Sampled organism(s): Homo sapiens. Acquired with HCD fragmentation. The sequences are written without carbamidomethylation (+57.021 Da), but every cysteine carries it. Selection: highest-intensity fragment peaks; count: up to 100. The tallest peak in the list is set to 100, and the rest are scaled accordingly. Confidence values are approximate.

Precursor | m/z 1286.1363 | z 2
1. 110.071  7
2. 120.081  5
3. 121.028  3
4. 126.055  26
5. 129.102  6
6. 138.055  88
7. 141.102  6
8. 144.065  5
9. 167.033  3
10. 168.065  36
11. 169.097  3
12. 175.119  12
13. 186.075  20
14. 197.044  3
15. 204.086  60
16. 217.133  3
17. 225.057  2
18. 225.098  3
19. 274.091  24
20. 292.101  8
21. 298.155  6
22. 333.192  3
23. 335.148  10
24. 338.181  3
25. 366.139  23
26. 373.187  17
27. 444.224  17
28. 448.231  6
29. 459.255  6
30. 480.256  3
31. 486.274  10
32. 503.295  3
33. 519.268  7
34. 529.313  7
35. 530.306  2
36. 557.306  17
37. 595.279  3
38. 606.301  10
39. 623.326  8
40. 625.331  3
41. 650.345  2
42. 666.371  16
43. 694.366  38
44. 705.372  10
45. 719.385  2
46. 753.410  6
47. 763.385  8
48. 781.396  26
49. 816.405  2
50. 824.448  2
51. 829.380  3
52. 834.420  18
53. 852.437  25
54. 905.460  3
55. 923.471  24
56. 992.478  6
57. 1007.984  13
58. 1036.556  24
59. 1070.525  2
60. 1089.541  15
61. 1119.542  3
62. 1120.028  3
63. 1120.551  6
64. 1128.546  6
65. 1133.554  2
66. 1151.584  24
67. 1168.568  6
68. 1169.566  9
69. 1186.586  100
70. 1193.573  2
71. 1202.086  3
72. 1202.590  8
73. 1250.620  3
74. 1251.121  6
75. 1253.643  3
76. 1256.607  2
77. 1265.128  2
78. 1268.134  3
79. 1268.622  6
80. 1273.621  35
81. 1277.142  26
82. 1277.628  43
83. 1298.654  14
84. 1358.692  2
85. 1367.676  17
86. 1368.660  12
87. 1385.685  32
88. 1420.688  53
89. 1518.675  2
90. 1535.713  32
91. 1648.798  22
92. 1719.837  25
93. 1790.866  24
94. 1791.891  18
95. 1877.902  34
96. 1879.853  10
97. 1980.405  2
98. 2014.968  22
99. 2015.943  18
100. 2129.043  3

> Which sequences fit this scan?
{"APFQLHSAALDFSPPGTEVSALCR": "near certain"}

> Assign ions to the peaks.
110.071: immonium H; 120.081: immonium F; 141.102: a2; 169.097: b2; 175.119: y1; 225.098: internal HS; 298.155: b3-H2O; 335.148: y2; 338.181: internal LHS; 373.187: internal PFQ; 444.224: b4; 448.231: y3; 519.268: y4; 529.313: a5; 557.306: b5; 606.301: y5; 623.326: internal PFQLH; 666.371: a6; 694.366: b6; 705.372: y6; 763.385: b7-H2O; 781.396: b7; 816.405: y7-H2O; 834.420: y7; 852.437: b8; 905.460: b9-H2O; 923.471: b9; 992.478: y9; 1007.984: y19^2+; 1036.556: b10; 1089.541: y10; 1119.542: y21-H2O^2+; 1120.028: y21-NH3^2+; 1128.546: y21^2+; 1151.584: b11; 1168.568: y11-H2O; 1169.566: y11-NH3; 1186.586: y11; 1193.573: y22-NH3^2+; 1202.086: y22^2+; 1250.620: y23^2+; 1251.121: y23^2+ 13C; 1256.607: y12-NH3; 1273.621: y12; 1277.142: precursor-H2O^2+; 1277.628: precursor-NH3^2+; 1298.654: b12; 1367.676: b13-H2O; 1368.660: b13-NH3; 1385.685: b13; 1420.688: y13; 1518.675: y14-NH3; 1535.713: y14; 1648.798: y15; 1719.837: y16; 1790.866: y17; 1877.902: y18; 2014.968: y19

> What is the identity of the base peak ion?
Peak m/z 1186.586 -> y11: the last 11 residues (PPGTEVSALCR), charge 1+.

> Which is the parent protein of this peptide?
C-type lectin domain family 14 member A (CLEC14A, Q86T13), residues 194 to 217.